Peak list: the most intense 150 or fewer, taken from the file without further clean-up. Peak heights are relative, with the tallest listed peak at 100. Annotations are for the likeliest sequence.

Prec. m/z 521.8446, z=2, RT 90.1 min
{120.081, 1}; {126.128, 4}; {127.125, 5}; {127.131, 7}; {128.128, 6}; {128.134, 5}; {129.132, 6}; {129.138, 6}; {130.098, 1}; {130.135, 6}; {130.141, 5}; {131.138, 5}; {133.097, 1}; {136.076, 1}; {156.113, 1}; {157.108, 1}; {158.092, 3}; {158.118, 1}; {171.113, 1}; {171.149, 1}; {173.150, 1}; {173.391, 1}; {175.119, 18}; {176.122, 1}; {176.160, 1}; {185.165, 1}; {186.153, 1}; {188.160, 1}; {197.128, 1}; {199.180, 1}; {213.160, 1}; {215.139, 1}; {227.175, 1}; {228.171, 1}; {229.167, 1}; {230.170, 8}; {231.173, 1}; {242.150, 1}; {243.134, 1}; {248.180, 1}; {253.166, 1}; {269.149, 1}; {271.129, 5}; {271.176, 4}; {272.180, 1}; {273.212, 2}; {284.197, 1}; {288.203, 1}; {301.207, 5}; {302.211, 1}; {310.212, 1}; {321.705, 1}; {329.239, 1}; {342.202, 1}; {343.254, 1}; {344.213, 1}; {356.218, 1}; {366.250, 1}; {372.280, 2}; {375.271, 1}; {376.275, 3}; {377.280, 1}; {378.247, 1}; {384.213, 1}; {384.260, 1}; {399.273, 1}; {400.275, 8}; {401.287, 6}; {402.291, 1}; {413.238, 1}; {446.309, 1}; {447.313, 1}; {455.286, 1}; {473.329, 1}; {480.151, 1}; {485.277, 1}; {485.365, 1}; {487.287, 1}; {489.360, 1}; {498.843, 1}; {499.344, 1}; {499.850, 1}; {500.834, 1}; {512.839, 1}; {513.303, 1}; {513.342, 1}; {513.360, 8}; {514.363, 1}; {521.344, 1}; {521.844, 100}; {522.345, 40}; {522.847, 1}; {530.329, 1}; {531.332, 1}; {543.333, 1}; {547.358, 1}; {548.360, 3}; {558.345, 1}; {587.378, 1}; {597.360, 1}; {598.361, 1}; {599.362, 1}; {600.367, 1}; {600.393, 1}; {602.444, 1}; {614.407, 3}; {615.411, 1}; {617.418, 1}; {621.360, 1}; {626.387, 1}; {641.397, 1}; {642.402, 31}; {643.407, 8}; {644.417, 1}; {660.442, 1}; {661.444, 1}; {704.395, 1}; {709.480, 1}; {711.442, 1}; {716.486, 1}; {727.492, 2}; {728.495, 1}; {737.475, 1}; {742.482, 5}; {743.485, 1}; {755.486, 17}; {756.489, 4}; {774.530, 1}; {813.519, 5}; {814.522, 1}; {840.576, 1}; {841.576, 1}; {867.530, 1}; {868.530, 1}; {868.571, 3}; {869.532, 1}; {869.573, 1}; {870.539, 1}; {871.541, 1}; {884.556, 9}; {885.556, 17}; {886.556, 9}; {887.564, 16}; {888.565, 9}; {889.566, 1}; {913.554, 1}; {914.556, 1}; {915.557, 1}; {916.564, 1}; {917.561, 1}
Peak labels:
- 175.119: y(1) +R
- 288.203: y(2) +L
- 401.287: y(3) +L
- 530.329: y(4) +E
- 742.482: y(6) +VL
- 301.207: b(1) +[TMT6plex]-A
- 400.275: b(2) +V
- 513.360: b(3) +L
- 642.402: b(4) +E
- 755.486: b(5) +L
- 868.571: b(6) +L
- 157.108: y(1)-H2O
- 158.092: y(1)-NH3
- 271.176: y(2)-NH3
- 384.260: y(3)-NH3
- 513.303: y(4)-NH3
- 626.387: y(5)-NH3
- 737.475: b(5)-H2O
- 273.212: a(1)
- 372.280: a(2)
- 485.365: a(3)
- 614.407: a(4)
- 727.492: a(5)
- 840.576: a(6)
- 512.839: p-H2O++
- 521.844: p++
- 185.165: int(VL-CO)
- 199.180: int(LL-CO)
- 213.160: int(VL)
- 215.139: int(LE-CO)
- 227.175: int(LL)
- 243.134: int(LE)
- 342.202: int(VLE)
- 356.218: int(LEL)
- 455.286: int(VLEL)
- 230.170: whole tag
- 126.128: reporter
- 127.125: reporter
- 127.131: reporter
- 128.128: reporter
- 128.134: reporter
- 129.132: reporter
- 129.138: reporter
- 130.135: reporter
- 130.141: reporter
- 131.138: reporter
- 176.122: y(1) iso1
- 231.173: whole tag iso1
- 272.180: y(2)-NH3 iso1
- 302.211: b(1) iso1
- 402.291: y(3) iso1
- 513.342: p-H2O++ iso1
- 514.363: b(3) iso1
- 522.345: p++ iso1
- 522.847: p++ iso2
- 531.332: y(4) iso1
- 615.411: a(4) iso1
- 643.407: b(4) iso1
- 644.417: b(4) iso2
- 728.495: a(5) iso1
- 743.485: y(6) iso1
- 756.489: b(5) iso1
- 841.576: a(6) iso1
- 869.573: b(6) iso1
Hits:
* [TMT6plex]-AVLELLR	99%
Modified residues: a TMT 6/10/11-plex tag on the N-terminus
Elemental formula: C45[13C]4H88N11[15N]O12
Monoisotopic mass: 1041.6749 Da
Precursor error: -0.3 ppm
Share of listed intensity explained: 76%
Bonds covered: 6 of 6
Measured neutral mass: 1041.675 Da

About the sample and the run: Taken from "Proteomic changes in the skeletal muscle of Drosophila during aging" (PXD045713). Origin (species): Drosophila melanogaster. Conditions of this sample: run type: fraction series; strain: w1118; material: thorax (skeletal muscle), male; mixed conditions: age 1 week and 8 weeks; fraction: 14. Enzyme used for proteolysis: trypsin. Tandem mass spectra were obtained on Orbitrap Fusion by means of HCD fragmentation.